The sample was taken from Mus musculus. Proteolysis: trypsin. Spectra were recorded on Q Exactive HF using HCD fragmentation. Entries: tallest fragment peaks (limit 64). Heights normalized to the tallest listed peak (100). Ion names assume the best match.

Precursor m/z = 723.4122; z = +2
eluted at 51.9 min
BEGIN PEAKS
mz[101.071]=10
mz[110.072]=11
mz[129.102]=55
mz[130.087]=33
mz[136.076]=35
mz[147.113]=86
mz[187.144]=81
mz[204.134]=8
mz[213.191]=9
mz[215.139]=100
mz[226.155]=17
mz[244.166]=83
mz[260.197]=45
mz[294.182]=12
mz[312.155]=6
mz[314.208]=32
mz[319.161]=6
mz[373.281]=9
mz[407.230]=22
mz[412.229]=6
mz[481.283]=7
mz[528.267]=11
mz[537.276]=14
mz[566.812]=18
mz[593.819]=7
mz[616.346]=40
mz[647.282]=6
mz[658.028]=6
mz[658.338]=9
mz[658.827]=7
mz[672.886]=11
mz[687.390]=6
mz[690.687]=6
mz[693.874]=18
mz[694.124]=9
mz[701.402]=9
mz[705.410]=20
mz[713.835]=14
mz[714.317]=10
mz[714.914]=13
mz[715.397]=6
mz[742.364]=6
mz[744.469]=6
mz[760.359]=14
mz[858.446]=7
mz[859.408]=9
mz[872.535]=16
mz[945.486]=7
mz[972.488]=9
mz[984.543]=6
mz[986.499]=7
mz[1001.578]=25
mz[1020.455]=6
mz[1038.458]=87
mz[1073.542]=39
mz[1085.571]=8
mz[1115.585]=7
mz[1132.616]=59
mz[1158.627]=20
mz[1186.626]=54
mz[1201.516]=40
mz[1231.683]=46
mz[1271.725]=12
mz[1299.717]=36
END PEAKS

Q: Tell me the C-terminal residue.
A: The residue is lysine (K).

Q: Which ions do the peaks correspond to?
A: 147.113 [y1 +K], 260.197 [y2 +L], 373.281 [y3 +I], 744.469 [y6 +RSQ], 872.535 [y7 +Q], 1001.578 [y8 +E], 1132.616 [y9 +M], 566.812 [y9^2], 1231.683 [y10 +V], 616.346 [y10^2], 672.886 [y11^2 +L], 215.139 [b2 +TL], 314.208 [b3 +V], 858.446 [b7], 945.486 [b8 +S], 1073.542 [b9 +Q], 537.276 [b9^2], 1186.626 [b10 +I], 593.819 [b10^2], 1299.717 [b11 +L], 129.102 [y1-H2O], 130.087 [y1-NH3], 984.543 [y8-NH3], 1115.585 [y9-NH3], 528.267 [b9-H2O^2], 187.144 [a2], 1158.627 [a10], 101.071 [immonium Q]

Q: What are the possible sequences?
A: TLVMEQRSQILK
Estimated confidence: very strong
Apparently also in the isolation window: ERMTELYDYPK, charge 2, m/z 722.84; its peaks: 244.166 [y2], 407.230 [y3], 647.282 [b5], 1038.458 [b8], 1201.516 [b9]